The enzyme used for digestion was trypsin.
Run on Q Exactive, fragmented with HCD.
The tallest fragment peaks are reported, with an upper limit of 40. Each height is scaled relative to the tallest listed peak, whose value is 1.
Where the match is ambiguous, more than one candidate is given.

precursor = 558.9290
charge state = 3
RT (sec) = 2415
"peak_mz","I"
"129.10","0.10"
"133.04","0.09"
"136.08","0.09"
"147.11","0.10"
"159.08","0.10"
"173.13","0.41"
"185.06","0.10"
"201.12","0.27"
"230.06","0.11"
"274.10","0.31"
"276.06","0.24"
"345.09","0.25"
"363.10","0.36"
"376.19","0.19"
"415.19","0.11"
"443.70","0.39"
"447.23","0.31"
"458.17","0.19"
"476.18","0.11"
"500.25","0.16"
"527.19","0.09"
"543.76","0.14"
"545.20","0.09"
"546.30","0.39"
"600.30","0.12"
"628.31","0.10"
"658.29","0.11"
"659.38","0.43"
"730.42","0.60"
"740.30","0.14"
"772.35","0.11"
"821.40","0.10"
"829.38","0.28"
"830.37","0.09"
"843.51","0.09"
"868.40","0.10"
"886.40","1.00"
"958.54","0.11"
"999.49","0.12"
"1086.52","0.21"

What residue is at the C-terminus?
K, lysine.

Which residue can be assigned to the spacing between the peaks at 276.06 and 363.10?
That is a gap of 87.04, so it matches serine (S) (residue mass 87.03).

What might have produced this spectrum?
C[Carbamidomethyl]DSIISIGGGSSHDAAK (0.99)

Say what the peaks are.
| m/z | ion |
|---|---|
| 147.11 | y1 +K |
| 628.31 | y6 |
| 772.35 | y8 +GS |
| 829.38 | y9 +G |
| 415.19 | y9++ |
| 886.40 | y10 +G |
| 443.70 | y10++ |
| 999.49 | y11 +I |
| 500.25 | y11++ |
| 1086.52 | y12 +S |
| 543.76 | y12++ |
| 600.30 | y13++ +I |
| 276.06 | b2 +C[Carbamidomethyl]D |
| 363.10 | b3 +S |
| 476.18 | b4 +I |
| 129.10 | y1-H2O |
| 201.12 | y2-NH3 |
| 868.40 | y10-H2O |
| 345.09 | b3-H2O |
| 458.17 | b4-H2O |
| 658.29 | b6-H2O |
| 133.04 | a1 |

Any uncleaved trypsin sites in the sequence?
Missed cleavages: none.

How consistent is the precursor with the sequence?
The theoretical m/z is 558.9299, which gives an error of -1.6 ppm.